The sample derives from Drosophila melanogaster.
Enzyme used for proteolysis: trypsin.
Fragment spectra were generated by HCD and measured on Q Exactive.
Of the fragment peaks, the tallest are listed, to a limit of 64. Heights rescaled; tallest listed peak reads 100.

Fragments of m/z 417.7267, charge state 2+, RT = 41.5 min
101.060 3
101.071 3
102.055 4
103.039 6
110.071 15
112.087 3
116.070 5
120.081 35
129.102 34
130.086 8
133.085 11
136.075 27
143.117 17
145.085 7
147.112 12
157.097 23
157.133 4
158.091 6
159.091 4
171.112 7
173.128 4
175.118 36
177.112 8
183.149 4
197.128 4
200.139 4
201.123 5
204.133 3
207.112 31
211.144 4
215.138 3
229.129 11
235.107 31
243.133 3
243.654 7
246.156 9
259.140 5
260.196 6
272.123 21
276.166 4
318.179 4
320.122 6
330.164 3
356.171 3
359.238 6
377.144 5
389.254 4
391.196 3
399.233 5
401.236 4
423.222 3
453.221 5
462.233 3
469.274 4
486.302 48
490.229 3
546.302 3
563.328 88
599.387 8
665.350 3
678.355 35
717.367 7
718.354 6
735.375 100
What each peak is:
m/z 175.12: y1 +R
m/z 246.16: y2 +A
m/z 359.24: y3 +L
m/z 563.33: y5 +FG
m/z 678.36: y6 +D
m/z 735.38: y7 +G
m/z 157.10: b2 +VG
m/z 272.12: b3 +D
m/z 158.09: y1-NH3
m/z 229.13: y2-NH3
m/z 399.23: y4-NH3
m/z 546.30: y5-NH3
m/z 717.37: y7-H2O
m/z 718.35: y7-NH3
m/z 129.10: a2
m/z 143.12: int. GL-CO
m/z 171.11: int. GL
m/z 318.18: int. FGL
m/z 320.12: int. GDF
m/z 377.14: int. GDFG
m/z 112.09: immonium R-NH3
m/z 120.08: immonium F
Top candidate: VGDFGLAR
Assignment confidence: 99%
PTMs: none
Chemical formula: C37H59N11O11
Precursor mass error: -0.8 ppm
Explained intensity: 59%
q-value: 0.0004
Protein: Serine/threonine-protein kinase PITSLRE (Pitslre, Q9VPC0)
Position in protein: 701-708
Protein's organism: Drosophila melanogaster
Order not fixed by the main ion series: F4-G5